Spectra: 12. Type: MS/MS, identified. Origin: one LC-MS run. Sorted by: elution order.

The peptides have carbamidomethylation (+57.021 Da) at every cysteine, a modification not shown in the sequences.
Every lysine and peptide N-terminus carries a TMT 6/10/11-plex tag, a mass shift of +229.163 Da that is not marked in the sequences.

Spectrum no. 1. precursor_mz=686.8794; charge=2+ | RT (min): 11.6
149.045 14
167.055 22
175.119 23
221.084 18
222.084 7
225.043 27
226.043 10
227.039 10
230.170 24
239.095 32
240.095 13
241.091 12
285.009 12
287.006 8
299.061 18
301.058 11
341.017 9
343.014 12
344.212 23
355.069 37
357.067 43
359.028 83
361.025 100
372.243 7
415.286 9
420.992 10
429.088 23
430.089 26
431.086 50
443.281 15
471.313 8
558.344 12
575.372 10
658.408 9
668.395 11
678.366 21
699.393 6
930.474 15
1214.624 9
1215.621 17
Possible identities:
  NVANAASAQAAR (confidence 90%)
Fragment matches: 175.119 -> y1, 230.170 -> intact tag, 344.212 -> b1, 415.286 -> a2, 443.281 -> b2, 678.366 -> prec-NH3 2+, 699.393 -> b5, 930.474 -> y10

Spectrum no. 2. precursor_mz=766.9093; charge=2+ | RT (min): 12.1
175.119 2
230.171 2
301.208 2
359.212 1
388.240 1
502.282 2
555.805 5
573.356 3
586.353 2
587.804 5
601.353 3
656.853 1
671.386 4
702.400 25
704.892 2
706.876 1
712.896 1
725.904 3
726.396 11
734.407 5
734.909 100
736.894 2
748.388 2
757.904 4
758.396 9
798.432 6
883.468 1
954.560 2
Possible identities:
  EARPDAIM(ox)ATGR (confidence 90%)
Fragment matches: 175.119 -> y1, 230.171 -> intact tag, 359.212 -> b1, 555.805 -> y11-CH4SO 2+, 586.353 -> b3, 587.804 -> y11 2+, 671.386 -> y7-CH4SO, 734.909 -> prec-CH4SO 2+, 757.904 -> prec-H2O 2+, 758.396 -> prec-NH3 2+, 798.432 -> b5, 883.468 -> y9-CH4SO

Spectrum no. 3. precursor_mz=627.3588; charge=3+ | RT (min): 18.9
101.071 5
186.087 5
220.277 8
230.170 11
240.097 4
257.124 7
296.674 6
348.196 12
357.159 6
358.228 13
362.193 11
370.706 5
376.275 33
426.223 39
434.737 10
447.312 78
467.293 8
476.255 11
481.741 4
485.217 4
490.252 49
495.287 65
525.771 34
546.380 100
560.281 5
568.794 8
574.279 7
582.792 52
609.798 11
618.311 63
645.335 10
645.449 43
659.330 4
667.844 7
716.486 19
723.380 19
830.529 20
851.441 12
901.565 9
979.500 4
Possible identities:
  QHPMQQANAVVAK (confidence 99%)
Fragment matches: 101.071 -> Q immonium, 186.087 -> internal-AN, 230.170 -> intact tag, 257.124 -> internal-QQ, 296.674 -> b3 2+, 357.159 -> internal-PMQ, 358.228 -> b1, 362.193 -> b4 2+, 376.275 -> y1, 426.223 -> b5 2+, 447.312 -> y2, 467.293 -> a2, 481.741 -> b6-NH3 2+, 485.217 -> internal-PMQQ, 490.252 -> b6 2+, 495.287 -> b2, 525.771 -> b7 2+, 546.380 -> y3, 574.279 -> b8-NH3 2+, 582.792 -> b8 2+, 609.798 -> b9-NH3 2+, 618.311 -> b9 2+, 645.449 -> y4, 659.330 -> b10-NH3 2+, 667.844 -> b10 2+, 716.486 -> y5, 723.380 -> b4, 830.529 -> y6, 851.441 -> b5, 901.565 -> y7, 979.500 -> b6

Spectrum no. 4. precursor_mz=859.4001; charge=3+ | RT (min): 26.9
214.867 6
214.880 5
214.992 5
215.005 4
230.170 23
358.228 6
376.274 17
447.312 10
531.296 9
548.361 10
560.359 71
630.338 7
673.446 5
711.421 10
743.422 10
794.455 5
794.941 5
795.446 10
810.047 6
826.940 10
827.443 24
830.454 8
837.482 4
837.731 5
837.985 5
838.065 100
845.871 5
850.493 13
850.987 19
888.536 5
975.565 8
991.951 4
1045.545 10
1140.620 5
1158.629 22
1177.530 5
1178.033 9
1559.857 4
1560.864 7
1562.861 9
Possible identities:
  SVDRPYCSGFCCM(ox)YTAK (confidence 90%)
Fragment matches: 230.170 -> intact tag, 376.274 -> y1, 447.312 -> y2, 531.296 -> b3, 548.361 -> y3, 711.421 -> y4, 794.455 -> y5-CH4SO, 838.065 -> prec-CH4SO 3+
Probable co-eluting peptide: GAGTNLSGGTIPSK (2+), giving 358.228 -> b2, 560.359 -> y3, 630.338 -> b5, 673.446 -> y4, 743.422 -> b6, 830.454 -> b7, 888.536 -> y7, 975.565 -> y8, 1045.545 -> b10, 1158.629 -> b11

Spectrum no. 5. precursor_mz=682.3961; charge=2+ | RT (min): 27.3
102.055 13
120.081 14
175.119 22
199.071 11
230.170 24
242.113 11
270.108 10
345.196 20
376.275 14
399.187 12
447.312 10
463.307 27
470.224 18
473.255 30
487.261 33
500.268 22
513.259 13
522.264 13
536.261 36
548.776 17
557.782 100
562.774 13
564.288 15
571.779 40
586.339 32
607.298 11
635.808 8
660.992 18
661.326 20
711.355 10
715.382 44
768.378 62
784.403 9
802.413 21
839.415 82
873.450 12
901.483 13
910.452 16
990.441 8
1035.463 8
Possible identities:
  DLSQIDSK (confidence 90%)
Fragment matches: 230.170 -> intact tag, 345.196 -> b1, 376.275 -> y1, 463.307 -> y2, 901.483 -> b6

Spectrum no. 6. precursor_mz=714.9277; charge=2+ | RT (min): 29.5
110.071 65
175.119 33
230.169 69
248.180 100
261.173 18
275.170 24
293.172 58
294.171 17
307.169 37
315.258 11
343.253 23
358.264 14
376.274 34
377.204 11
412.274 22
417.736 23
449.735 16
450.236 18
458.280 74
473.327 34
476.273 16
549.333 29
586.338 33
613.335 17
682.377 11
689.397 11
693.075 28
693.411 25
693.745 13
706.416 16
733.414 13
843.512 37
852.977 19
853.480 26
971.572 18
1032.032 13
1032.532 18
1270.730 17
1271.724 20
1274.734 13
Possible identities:
  LDQPELQK (confidence 98%)
Fragment matches: 230.169 -> intact tag, 315.258 -> a1, 343.253 -> b1, 358.264 -> y1-H2O, 376.274 -> y1, 458.280 -> b2, 586.338 -> b3, 706.416 -> prec-NH3 2+, 843.512 -> y5, 971.572 -> y6

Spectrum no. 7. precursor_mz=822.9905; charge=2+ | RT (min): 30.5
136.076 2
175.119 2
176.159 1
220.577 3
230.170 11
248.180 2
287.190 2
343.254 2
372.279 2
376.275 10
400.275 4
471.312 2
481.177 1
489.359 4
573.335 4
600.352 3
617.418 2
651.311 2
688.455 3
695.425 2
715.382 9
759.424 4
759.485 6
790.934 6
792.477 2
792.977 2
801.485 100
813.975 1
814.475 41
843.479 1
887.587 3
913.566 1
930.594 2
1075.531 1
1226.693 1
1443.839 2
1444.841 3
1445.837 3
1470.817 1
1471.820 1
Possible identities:
  ALAEGNTAALQK (confidence 85%)
Fragment matches: 230.170 -> intact tag, 376.275 -> y1, 617.418 -> y3, 688.455 -> y4, 759.485 -> y5, 813.975 -> prec-H2O 2+, 814.475 -> prec-NH3 2+

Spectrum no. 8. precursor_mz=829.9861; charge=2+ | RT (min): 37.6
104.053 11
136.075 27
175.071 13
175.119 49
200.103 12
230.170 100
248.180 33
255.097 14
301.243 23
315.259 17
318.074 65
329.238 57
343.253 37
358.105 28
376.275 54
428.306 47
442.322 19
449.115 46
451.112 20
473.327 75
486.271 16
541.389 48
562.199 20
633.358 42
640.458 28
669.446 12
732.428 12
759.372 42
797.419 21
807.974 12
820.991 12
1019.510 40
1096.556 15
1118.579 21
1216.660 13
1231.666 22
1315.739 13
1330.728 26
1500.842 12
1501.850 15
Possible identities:
  VVLVGASTGGTEALR (confidence 90%)
Fragment matches: 175.119 -> y1, 230.170 -> intact tag, 301.243 -> a1, 329.238 -> b1, 428.306 -> b2, 541.389 -> b3, 640.458 -> b4, 1019.510 -> y11, 1118.579 -> y12, 1231.666 -> y13, 1330.728 -> y14

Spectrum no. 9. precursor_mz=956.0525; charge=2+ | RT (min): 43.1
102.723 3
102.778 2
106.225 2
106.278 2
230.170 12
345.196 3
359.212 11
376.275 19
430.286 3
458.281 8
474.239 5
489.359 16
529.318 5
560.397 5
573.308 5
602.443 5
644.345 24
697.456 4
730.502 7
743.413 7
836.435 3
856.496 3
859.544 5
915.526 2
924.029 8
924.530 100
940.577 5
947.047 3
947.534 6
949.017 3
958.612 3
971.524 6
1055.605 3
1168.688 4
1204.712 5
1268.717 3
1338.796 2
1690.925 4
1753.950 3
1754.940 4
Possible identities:
  DEVAVLDATAHALK (confidence 99%)
Fragment matches: 230.170 -> intact tag, 345.196 -> b1, 376.275 -> y1, 474.239 -> b2, 489.359 -> y2, 560.397 -> y3, 573.308 -> b3, 644.345 -> b4, 697.456 -> y4, 743.413 -> b5, 856.496 -> b6, 940.577 -> y7, 947.047 -> prec-H2O 2+, 947.534 -> prec-NH3 2+, 971.524 -> b7, 1055.605 -> y8, 1168.688 -> y9, 1338.796 -> y11
Probable co-eluting peptide: EVADM(ox)YVEGAILK (2+), giving 458.281 -> b2, 529.318 -> b3, 602.443 -> y3, 730.502 -> y5, 859.544 -> y6, 958.612 -> y7, 1268.717 -> y9

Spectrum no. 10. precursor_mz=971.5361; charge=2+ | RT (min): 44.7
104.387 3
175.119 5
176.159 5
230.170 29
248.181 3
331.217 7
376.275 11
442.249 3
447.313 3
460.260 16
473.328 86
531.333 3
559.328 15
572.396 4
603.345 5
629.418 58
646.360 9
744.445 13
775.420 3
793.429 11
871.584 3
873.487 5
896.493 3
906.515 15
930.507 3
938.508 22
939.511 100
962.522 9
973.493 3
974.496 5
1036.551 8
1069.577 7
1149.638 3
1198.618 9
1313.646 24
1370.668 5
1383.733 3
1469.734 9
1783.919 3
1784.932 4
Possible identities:
  TEVSFLYEDGVPK (confidence 99%)
Fragment matches: 230.170 -> intact tag, 331.217 -> b1, 376.275 -> y1, 442.249 -> b2-H2O, 460.260 -> b2, 473.328 -> y2, 531.333 -> a3, 559.328 -> b3, 572.396 -> y3, 629.418 -> y4, 646.360 -> b4, 744.445 -> y5, 775.420 -> b5-H2O, 793.429 -> b5, 873.487 -> y6, 906.515 -> b6, 962.522 -> prec-H2O 2+, 1036.551 -> y7, 1069.577 -> b7, 1149.638 -> y8, 1198.618 -> b8, 1313.646 -> b9, 1370.668 -> b10, 1383.733 -> y10, 1469.734 -> b11

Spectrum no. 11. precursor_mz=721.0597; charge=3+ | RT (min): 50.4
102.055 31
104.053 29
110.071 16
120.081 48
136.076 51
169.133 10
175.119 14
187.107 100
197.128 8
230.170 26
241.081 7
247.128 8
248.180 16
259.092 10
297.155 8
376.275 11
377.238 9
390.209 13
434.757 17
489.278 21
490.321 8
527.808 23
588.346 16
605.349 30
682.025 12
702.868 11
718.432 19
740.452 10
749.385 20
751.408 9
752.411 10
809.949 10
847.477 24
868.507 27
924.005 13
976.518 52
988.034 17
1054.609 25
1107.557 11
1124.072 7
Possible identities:
  FIDLEEMPGKVEQPA (confidence 99%)
Fragment matches: 102.055 -> E immonium, 104.053 -> M immonium, 120.081 -> F immonium, 187.107 -> y2, 230.170 -> intact tag, 241.081 -> internal-EE-H2O, 259.092 -> internal-EE, 297.155 -> y3-H2O, 377.238 -> b1, 490.321 -> b2, 527.808 -> y8 2+, 605.349 -> b3, 718.432 -> b4, 740.452 -> internal-PGKVE, 809.949 -> b10 2+, 847.477 -> b5, 868.507 -> internal-PGKVEQ, 924.005 -> b12 2+, 976.518 -> b6, 988.034 -> b13 2+, 1054.609 -> y8, 1107.557 -> b7

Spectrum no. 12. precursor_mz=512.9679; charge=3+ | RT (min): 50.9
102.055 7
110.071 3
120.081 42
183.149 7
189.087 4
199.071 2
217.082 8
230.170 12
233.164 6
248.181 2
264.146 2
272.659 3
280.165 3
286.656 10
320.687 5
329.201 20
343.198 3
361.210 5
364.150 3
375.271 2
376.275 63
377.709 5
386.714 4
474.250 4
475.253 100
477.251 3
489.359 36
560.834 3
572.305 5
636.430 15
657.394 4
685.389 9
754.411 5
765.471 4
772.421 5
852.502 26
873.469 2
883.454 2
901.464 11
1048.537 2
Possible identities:
  MNPISEFIK (confidence 99%)
Fragment matches: 102.055 -> E immonium, 120.081 -> F immonium, 189.087 -> internal-SE-CO, 199.071 -> internal-SE-H2O, 217.082 -> internal-SE, 230.170 -> intact tag, 361.210 -> b1, 364.150 -> internal-SEF, 376.275 -> y1, 475.253 -> b2, 489.359 -> y2, 572.305 -> b3, 636.430 -> y3, 657.394 -> a4, 685.389 -> b4, 754.411 -> b5-H2O, 765.471 -> y4, 772.421 -> b5, 852.502 -> y5, 873.469 -> a6, 883.454 -> b6-H2O, 901.464 -> b6, 1048.537 -> b7

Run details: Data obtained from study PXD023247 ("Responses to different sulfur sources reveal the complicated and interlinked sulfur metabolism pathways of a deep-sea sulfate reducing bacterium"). The sample is from Oceanidesulfovibrio marinus. Conditions of this sample: run type: fraction series; strain: CS1; material: cells. The enzyme used for digestion was trypsin. These are HCD spectra acquired on Q Exactive Plus.